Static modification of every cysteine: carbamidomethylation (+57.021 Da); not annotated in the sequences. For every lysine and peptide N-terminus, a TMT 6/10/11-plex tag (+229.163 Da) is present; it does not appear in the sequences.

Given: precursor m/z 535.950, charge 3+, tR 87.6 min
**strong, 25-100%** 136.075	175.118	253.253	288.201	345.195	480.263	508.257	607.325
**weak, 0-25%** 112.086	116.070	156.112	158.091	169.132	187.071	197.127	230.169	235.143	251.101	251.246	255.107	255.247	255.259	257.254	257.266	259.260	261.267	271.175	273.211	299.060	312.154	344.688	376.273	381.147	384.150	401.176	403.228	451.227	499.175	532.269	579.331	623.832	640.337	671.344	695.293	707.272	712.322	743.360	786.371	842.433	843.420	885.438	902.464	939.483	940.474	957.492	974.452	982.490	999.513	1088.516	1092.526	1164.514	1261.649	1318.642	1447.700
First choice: DYVPVDREDLR
Confidence: 0.99
Other candidates: -
Mods: only the fixed ones
Bond coverage: 9 of 10
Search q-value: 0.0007
Source protein: Dynein heavy chain 1, cytosolic (MGAL_10B028898, A0A8B6BRE7)
Residues: 972-982
Measured neutral mass: 1604.828 Da
Order not shown by the fragments: V5-D6
Matched peaks:
- y2+, 288.201
- b2+, 508.257
- b3+, 607.325
- b1+, 345.195
- imm(Y), 136.075
- y1+, 175.118
- a2+, 480.263
- y8-NH3+, 982.490
- b9+, 1318.642
- int(PVDRED), 712.322
- a3+, 579.331
- y6-NH3+, 786.371
- whole tag, 230.169
- int(VP-CO), 169.132
- y7-NH3+, 885.438
- y1-NH3+, 158.091
- int(DRE), 401.176
- y2-NH3+, 271.175
- y5-NH3+, 671.344
- y8+, 999.513
- y5++, 344.688
- y4+, 532.269
- imm(R-NH3), 112.086
- int(PVD), 312.154
- int(VP), 197.127
- y10+, 1261.649
- y7+, 902.464
- y3+, 403.228

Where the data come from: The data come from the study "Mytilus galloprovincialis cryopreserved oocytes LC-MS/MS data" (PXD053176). The sample was prepared from Mytilus galloprovincialis. Recorded for this sample: material: oocytes; multiplexed conditions: seawater control, DMSO 1.5 M, ethylene glycol 1.5 M, each cryoprotectant with flash freezing or monitored slow freezing; fraction: 1. Digestion enzyme: trypsin. Instrument | LTQ Orbitrap Elite.